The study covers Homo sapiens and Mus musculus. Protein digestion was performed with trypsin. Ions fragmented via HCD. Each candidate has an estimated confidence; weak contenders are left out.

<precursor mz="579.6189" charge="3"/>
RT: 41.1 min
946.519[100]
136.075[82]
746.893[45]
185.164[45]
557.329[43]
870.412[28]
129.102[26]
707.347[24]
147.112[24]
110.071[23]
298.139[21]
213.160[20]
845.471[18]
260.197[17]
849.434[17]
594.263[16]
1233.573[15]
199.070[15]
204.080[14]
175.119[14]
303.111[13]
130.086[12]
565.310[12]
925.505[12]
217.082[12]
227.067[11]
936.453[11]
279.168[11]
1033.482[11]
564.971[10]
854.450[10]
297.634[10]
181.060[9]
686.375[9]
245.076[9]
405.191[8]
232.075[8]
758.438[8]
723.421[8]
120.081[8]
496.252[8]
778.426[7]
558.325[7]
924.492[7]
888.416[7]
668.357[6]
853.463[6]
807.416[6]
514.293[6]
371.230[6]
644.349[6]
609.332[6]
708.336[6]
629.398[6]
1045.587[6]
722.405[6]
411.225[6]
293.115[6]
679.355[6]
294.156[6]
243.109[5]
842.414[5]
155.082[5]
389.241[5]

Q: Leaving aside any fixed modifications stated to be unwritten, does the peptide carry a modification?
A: None to report.

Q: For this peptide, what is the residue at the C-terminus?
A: That is lysine (K).

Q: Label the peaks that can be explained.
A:
147.112  y1
260.197  y2
389.241  y3
557.329  y5
279.168  y5^2
686.375  y6
849.434  y7
746.893  y12^2
245.076  b2
888.416  b7
129.102  y1-H2O
130.086  y1-NH3
371.230  y3-H2O
668.357  y6-H2O
227.067  b2-H2O
594.263  b5-H2O
297.634  b5-H2O^2
707.347  b6-H2O
708.336  b6-NH3
870.412  b7-H2O
1033.482  b8-H2O
217.082  a2
293.115  internal YE
298.139  internal EPA
411.225  internal PAEL
644.349  internal PNRLY
807.416  internal PNRLYY
136.075  immonium Y

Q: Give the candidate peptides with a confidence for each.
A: EDPNRLYYEPAELK 0.99
Probably mixed in: IVTSEEVIIR, 2+, precursor 579.84. Ions: y1 175.119, b2 213.160, y5 629.398, y6 758.438, y7 845.471, y8 946.519, y9 1045.587